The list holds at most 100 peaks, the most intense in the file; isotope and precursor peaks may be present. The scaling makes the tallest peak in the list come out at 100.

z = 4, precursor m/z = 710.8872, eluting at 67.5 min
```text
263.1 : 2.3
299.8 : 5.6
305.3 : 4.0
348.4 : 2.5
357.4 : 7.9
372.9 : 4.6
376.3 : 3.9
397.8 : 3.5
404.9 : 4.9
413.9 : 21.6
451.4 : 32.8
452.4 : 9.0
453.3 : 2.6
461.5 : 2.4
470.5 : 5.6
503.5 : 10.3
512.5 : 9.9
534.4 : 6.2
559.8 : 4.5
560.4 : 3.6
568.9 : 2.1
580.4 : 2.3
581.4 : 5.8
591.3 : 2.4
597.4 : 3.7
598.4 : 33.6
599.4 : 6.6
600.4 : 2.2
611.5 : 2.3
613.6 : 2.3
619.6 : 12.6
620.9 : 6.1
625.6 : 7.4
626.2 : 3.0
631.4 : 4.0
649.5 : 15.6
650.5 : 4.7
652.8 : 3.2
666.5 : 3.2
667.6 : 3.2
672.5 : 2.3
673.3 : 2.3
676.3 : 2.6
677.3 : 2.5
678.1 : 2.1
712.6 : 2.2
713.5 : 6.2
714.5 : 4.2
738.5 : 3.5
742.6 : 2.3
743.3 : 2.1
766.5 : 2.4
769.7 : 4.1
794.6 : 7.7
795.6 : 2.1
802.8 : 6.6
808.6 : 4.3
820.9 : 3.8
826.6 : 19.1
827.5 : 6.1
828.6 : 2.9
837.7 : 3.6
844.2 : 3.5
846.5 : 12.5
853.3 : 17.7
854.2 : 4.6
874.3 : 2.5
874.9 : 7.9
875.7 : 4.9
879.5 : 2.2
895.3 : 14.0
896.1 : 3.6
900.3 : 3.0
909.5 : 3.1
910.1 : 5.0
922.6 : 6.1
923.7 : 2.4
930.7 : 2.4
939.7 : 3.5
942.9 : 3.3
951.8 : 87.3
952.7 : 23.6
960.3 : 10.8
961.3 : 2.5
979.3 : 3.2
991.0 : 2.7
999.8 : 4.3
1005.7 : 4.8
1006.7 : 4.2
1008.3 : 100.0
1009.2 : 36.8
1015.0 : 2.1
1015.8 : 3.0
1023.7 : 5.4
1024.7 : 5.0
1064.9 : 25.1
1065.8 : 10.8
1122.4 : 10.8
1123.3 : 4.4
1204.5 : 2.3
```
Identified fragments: y1 +K[+304.2054] = 451.4 | y2 +M[+15.9949] = 598.4 | y3 +D = 713.5 | y4 +L = 826.6 | y4++ = 413.9 | y5 +I = 939.7 | y12++ = 853.3 | y14++ +TL = 960.3 | b4 = 794.6 | b6++ +QT = 512.5 | b8++ +LT = 619.6 | b13++ = 895.3 | b14++ +I = 951.8 | b15++ +I = 1008.3 | b17++ +LD = 1122.4 | y4-H2O = 808.6 | b16++ or y16-H2O++ = 1064.9 | y2 isotope = 599.4 | b4 isotope = 795.6 | y4 isotope = 827.5
Interpretation: [+304.2054]-FENVQTLTDAIHDIILDM[+15.9949]K[+304.2054] (0.99)
Modified residues: an iTRAQ 8-plex tag on the N-terminus, oxidation on M18 and an iTRAQ 8-plex tag on K19
Molecular formula: C112[13C]14H206N30[15N]2O39S
Mass error: -1.9 ppm
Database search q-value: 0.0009

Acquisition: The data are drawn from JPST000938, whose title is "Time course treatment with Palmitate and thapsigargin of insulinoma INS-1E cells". The sample comes from Rattus rattus. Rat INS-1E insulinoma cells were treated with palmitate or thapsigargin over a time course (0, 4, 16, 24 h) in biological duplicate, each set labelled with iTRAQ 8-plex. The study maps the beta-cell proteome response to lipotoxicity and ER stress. Sample details: material: INS-1E insulinoma cells; strain: INS-1E. Digested with trypsin. These are CID spectra acquired on LTQ Orbitrap Velos. Fragment masses are of low resolution, good to about 0.5 m/z.